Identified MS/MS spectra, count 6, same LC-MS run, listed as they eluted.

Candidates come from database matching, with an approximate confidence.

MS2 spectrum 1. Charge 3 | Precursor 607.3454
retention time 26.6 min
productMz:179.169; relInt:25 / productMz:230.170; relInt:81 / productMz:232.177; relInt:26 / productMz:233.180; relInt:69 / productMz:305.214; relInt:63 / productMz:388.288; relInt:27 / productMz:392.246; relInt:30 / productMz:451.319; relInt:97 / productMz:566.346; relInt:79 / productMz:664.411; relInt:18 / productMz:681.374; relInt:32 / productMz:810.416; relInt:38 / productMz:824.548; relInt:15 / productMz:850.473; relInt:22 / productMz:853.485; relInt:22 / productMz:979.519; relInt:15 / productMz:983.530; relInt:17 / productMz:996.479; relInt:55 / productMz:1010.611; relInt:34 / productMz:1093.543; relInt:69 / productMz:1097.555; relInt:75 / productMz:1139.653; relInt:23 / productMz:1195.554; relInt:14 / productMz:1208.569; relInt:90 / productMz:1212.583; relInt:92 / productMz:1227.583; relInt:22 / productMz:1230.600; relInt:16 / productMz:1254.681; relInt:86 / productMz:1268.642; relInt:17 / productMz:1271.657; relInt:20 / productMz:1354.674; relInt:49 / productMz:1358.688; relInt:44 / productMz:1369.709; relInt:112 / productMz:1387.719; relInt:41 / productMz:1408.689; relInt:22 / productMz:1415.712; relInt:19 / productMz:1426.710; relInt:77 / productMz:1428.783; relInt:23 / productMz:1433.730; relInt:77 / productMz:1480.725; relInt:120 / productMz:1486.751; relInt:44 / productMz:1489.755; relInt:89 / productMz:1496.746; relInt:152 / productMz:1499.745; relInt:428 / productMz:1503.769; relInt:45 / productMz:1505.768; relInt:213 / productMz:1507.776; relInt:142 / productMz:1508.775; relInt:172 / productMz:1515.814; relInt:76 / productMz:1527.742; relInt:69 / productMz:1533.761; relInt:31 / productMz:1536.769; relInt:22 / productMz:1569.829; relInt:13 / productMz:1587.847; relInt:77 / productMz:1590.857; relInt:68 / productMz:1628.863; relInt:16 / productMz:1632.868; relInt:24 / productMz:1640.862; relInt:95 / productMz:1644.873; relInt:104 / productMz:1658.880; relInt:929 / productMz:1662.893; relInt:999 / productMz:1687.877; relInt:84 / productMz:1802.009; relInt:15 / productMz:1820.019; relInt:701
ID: (+304.21)-SK(+304.21)GEEDDK(+304.21), probable
Modified residues: a TMTpro tag on the N-terminus, a TMTpro tag on K2 and a TMTpro tag on K8 | Precursor error: -0.1 ppm | Backbone bonds with an ion: 6 of 7 | Protein: WD repeat domain 47 (Wdr47, G3V9M3) | Order not fixed by the main ion series: G3-E4
Matched peaks: y1 at 451.319, y2 at 566.346, y3 at 681.374, y4 at 810.416, y6 at 996.479, y7 at 1428.783, b1 at 392.246, b2 at 824.548, b4 at 1010.611, b5 at 1139.653, b6 at 1254.681, b7 at 1369.709, p at 1820.019, whole tag at 305.214

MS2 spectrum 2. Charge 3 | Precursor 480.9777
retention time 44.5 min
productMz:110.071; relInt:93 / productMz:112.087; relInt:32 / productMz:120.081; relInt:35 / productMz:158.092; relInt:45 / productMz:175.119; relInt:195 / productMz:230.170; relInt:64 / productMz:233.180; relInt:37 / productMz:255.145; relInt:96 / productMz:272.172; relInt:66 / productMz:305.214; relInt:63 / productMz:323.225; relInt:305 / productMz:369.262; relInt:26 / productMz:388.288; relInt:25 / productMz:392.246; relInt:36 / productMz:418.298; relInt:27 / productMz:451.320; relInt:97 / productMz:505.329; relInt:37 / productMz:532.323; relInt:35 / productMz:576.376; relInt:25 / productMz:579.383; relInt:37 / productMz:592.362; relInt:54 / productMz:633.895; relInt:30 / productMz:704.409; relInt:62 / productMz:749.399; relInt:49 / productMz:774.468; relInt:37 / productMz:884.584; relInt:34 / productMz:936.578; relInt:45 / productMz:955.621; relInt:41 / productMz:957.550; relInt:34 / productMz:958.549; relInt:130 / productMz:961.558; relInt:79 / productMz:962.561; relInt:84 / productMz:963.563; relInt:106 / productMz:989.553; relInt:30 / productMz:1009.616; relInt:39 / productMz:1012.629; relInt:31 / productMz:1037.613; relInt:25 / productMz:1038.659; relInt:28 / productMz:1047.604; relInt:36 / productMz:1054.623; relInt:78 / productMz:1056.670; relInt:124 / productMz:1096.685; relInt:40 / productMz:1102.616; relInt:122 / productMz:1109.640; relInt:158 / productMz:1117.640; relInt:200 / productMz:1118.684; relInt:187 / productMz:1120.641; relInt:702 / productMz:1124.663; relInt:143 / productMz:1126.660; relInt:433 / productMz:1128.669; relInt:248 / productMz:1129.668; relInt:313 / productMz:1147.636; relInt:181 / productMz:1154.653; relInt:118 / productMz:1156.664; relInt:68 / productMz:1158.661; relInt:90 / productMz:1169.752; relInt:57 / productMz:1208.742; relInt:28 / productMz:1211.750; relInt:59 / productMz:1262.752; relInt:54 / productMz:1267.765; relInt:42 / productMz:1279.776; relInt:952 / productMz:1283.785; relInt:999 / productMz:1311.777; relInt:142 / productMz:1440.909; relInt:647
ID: (+304.21)-K(+304.21)FATLPR, probable
Modified residues: a TMTpro tag on the N-terminus and a TMTpro tag on K1 | Precursor error: +0.2 ppm | Backbone bonds with an ion: 6 of 6 | Order not fixed by the main ion series: none
Matched peaks: y1 at 175.119, y2 at 272.172, y6 at 704.409, b1²⁺ at 369.262, b2 at 884.584, b3 at 955.621, b4 at 1056.670, b5 at 1169.752, y1-NH3 at 158.092, y2-NH3 at 255.145, b4-H2O at 1038.659, b5-H2O²⁺ at 576.376, p at 1440.909, imm. R-NH3 at 112.087, imm. F at 120.081, whole tag at 305.214

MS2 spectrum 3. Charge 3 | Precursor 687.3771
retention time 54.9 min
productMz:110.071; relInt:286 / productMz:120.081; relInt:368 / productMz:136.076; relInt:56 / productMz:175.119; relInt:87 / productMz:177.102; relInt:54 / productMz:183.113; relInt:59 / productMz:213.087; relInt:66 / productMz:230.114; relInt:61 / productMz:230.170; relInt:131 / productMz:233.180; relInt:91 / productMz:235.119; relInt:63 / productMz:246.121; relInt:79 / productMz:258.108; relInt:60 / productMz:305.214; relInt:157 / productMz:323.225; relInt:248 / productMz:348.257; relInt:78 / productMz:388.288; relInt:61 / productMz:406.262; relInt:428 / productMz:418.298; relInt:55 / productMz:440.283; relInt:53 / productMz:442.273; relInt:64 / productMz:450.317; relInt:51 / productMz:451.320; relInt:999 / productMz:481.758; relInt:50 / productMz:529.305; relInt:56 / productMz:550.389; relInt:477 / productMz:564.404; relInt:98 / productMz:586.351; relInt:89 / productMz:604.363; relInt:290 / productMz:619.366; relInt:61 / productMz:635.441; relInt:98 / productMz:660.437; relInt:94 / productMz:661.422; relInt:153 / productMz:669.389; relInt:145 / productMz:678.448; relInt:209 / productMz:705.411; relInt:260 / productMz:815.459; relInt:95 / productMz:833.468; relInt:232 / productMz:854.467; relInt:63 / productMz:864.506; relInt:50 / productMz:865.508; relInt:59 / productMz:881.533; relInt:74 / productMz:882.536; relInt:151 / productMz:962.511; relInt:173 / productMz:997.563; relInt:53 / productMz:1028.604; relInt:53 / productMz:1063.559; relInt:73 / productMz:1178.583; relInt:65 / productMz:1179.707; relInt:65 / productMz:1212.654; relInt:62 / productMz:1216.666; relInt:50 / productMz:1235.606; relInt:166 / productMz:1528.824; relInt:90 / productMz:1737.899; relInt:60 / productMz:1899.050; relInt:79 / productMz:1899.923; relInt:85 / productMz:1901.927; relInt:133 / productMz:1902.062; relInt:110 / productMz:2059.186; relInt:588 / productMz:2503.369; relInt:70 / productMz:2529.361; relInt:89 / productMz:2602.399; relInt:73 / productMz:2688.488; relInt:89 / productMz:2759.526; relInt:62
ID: (+304.21)-TPTTQETDGFQVK(+304.21), confident
Modified residues: a TMTpro tag on the N-terminus and a TMTpro tag on K13 | Precursor error: +0.6 ppm | Backbone bonds with an ion: 11 of 12 | Protein: SWI/SNF related, matrix associated, actin dependent regulator of chromatin, subfamily d, member 3 (Smarcd3, A0A8I5ZQQ2) | Order not fixed by the main ion series: P2-T3
Matched peaks: y1 at 451.320, y2 at 550.389, y3 at 678.448, y5 at 882.536, y6 at 997.563, b1 at 406.262, b3 at 604.363, b4 at 705.411, b5 at 833.468, b6 at 962.511, b7 at 1063.559, b8 at 1178.583, b9 at 1235.606, y3-H2O at 660.437, y3-NH3 at 661.422, y5-NH3 at 865.508, b3-H2O at 586.351, b5-H2O at 815.459, internal-TQ at 230.114, internal-QE at 258.108, imm. F at 120.081, whole tag at 305.214

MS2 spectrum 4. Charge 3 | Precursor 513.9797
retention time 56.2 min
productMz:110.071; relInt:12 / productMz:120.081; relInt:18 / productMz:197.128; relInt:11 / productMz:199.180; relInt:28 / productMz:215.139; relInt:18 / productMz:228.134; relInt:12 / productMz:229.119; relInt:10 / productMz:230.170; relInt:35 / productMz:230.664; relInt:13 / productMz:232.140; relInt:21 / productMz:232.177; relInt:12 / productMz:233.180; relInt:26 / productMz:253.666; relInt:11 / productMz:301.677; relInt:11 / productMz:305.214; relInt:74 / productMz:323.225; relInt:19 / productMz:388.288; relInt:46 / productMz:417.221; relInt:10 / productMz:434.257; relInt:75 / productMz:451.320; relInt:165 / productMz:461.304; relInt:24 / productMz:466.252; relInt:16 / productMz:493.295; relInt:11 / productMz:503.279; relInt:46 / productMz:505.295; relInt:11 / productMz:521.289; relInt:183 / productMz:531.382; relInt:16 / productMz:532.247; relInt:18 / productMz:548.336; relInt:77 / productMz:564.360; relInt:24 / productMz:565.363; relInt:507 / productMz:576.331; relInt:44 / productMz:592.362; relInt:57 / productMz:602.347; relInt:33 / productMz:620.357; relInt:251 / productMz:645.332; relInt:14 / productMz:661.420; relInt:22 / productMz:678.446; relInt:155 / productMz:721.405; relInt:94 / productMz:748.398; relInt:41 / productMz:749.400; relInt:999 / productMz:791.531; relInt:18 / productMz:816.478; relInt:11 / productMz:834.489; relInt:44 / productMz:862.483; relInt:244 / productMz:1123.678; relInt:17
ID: (+304.21)-ESVEIINK(+304.21), confident
Modified residues: a TMTpro tag on the N-terminus and a TMTpro tag on K8 | Precursor error: +0.5 ppm | Backbone bonds with an ion: 7 of 7 | Protein: Ornithine aminotransferase, mitochondrial (Oat, P04182) | Order not fixed by the main ion series: none
Matched peaks: y1 at 451.320, y2 at 565.363, y3 at 678.446, y4 at 791.531, b1 at 434.257, b2 at 521.289, b3 at 620.357, b4 at 749.400, b5 at 862.483, y2-NH3 at 548.336, y3-NH3 at 661.420, b2-H2O at 503.279, b3-H2O at 602.347, a2 at 493.295, a3 at 592.362, a4 at 721.405, a5 at 834.489, internal-IN at 228.134, internal-VE at 229.119, whole tag at 305.214

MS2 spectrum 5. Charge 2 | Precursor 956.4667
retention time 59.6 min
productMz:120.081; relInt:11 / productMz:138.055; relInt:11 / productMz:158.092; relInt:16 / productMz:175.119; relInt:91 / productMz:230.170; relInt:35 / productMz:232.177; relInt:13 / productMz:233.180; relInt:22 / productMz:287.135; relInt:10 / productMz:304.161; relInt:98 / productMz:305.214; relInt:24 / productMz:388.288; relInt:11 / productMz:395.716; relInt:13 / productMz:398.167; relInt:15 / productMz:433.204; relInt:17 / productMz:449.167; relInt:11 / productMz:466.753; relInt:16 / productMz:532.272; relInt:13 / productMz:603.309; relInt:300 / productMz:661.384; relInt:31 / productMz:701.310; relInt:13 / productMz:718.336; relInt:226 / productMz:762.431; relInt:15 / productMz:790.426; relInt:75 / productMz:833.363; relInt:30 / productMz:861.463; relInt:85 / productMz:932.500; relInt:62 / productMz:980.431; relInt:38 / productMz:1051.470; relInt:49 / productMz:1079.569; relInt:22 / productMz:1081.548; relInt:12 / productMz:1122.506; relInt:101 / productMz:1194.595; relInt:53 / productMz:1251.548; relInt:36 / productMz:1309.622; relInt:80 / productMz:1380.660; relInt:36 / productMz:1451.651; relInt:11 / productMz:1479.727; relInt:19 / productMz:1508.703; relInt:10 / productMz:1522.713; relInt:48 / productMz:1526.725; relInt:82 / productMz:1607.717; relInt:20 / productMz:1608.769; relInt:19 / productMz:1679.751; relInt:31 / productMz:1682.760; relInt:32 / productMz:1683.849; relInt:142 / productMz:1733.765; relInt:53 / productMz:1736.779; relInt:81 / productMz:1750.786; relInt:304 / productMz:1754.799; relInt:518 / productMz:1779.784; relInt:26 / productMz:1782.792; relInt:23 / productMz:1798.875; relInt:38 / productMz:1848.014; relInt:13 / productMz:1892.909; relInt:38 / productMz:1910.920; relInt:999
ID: (+42.01)-ADK(+304.21)EAAFDDAVEER, confident
Modified residues: acetylation on the N-terminus and a TMTpro tag on K3 | Precursor error: +0.3 ppm | Backbone bonds with an ion: 13 of 13 | Protein: RB binding protein 4, chromatin remodeling factor (Rbbp7, A0A8I6AQI0) | Order not fixed by the main ion series: none
Matched peaks: y1 at 175.119, y2 at 304.161, y3 at 433.204, y4 at 532.272, y5 at 603.309, y6 at 718.336, y7 at 833.363, y8 at 980.431, y9 at 1051.470, y10 at 1122.506, y11 at 1251.548, y12 at 1683.849, y13 at 1798.875, b3 at 661.384, b4 at 790.426, b5 at 861.463, b6 at 932.500, b7 at 1079.569, b8 at 1194.595, b9 at 1309.622, b10 at 1380.660, b11 at 1479.727, b12 at 1608.769, y1-NH3 at 158.092, y2-NH3 at 287.135, y6-NH3 at 701.310, a4 at 762.431, internal-AFDD at 449.167, imm. F at 120.081, whole tag at 305.214

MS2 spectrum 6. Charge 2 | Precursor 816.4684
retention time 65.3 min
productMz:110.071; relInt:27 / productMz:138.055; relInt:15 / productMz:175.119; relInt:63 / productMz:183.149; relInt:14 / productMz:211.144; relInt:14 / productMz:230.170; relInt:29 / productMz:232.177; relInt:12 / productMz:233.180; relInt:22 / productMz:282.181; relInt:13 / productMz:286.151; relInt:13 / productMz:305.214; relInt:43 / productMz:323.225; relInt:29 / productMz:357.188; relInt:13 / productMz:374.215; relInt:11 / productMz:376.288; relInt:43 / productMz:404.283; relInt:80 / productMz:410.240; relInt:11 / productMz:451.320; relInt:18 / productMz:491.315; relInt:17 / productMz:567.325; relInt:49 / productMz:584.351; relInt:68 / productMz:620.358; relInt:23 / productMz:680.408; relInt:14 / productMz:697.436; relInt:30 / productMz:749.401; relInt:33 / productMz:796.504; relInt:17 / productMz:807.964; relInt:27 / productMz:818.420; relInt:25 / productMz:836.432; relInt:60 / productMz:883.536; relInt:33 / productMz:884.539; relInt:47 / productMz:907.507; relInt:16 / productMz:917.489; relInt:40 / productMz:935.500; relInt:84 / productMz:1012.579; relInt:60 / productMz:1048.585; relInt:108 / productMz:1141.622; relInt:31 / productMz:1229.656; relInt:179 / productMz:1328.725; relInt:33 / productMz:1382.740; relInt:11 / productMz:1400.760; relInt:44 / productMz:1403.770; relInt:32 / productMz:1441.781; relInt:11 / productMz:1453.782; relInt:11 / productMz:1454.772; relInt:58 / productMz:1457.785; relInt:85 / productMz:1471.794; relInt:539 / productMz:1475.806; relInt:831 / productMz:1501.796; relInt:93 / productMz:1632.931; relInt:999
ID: (+304.21)-VSEESVLPLAQR, confident
Modified residues: a TMTpro tag on the N-terminus | Precursor error: +0.5 ppm | Backbone bonds with an ion: 9 of 11 | Protein: Apoptotic chromatin condensation inducer in the nucleus (Acin1, E9PST5) | Order not fixed by the main ion series: P8-L9, A10-Q11
Matched peaks: y1 at 175.119, y3 at 374.215, y5 at 584.351, y6 at 697.436, y7 at 796.504, y8 at 883.536, y9 at 1012.579, y10 at 1141.622, b1 at 404.283, b2 at 491.315, b3 at 620.358, b4 at 749.401, b5 at 836.432, b6 at 935.500, b7 at 1048.585, y2-NH3 at 286.151, y3-NH3 at 357.188, y5-NH3 at 567.325, y6-NH3 at 680.408, b5-H2O at 818.420, b6-H2O at 917.489, a1 at 376.288, a6 at 907.507, internal-PLA at 282.181, internal-PLAQ at 410.240, whole tag at 305.214

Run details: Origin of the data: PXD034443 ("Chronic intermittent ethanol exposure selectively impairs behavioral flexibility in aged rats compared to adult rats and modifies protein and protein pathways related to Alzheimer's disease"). organism=Rattus norvegicus. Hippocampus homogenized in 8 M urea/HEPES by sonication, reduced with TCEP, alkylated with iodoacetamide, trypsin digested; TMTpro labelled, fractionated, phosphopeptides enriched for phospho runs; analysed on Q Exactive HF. Experimental condition: material: hippocampus; time: aged (70 weeks old at start); tmt mix: ethanol gavage and water gavage rats; fraction: 22. Proteolytic enzyme: trypsin. Spectrometer: Q Exactive HF.